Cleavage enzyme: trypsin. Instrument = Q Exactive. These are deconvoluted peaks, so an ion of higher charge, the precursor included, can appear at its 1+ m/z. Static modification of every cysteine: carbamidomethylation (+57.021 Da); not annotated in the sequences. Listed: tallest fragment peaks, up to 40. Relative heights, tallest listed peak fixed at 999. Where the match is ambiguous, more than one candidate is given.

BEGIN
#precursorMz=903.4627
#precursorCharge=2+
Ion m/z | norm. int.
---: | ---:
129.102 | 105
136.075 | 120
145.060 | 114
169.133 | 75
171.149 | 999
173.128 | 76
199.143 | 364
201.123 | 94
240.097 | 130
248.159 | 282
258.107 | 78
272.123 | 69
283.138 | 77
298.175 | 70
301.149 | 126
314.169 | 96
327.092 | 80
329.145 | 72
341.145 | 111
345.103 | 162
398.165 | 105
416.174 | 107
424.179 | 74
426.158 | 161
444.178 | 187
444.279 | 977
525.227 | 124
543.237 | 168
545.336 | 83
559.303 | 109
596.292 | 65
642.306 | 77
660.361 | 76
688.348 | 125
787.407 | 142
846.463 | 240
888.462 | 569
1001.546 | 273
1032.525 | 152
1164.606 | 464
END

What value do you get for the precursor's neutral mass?
The m/z less the proton mass (1.00728), all multiplied by 2, is 1804.911 Da.

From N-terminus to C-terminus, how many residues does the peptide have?
The peptide is 17 residues long.

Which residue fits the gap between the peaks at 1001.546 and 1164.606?
A residue mass of 163.063, that of tyrosine (Y), matches the observed gap of 163.060.

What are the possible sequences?
VVDGN(+0.98)GVYVTIEDPVTK [fairly confident]

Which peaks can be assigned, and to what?
248.159	y2
444.279	y4
559.303	y5
688.348	y6
1001.546	y9
1164.606	y10
199.143	b2
314.169	b3
543.237	b6
642.306	b7
129.102	y1-H2O
525.227	b6-H2O
171.149	a2
173.128	int VT-CO
201.123	int VT
272.123	int VDG
298.175	int PVT
329.145	int GN(+0.98)GV
345.103	int DGN(+0.98)G
136.075	immonium Y

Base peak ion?
That's a2 at m/z 171.149, in other words the first 2 residues (VV), charge 1+, minus CO.

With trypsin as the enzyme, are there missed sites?
No missed sites.

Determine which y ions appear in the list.
y2, y4, y5, y6, y9 and y10.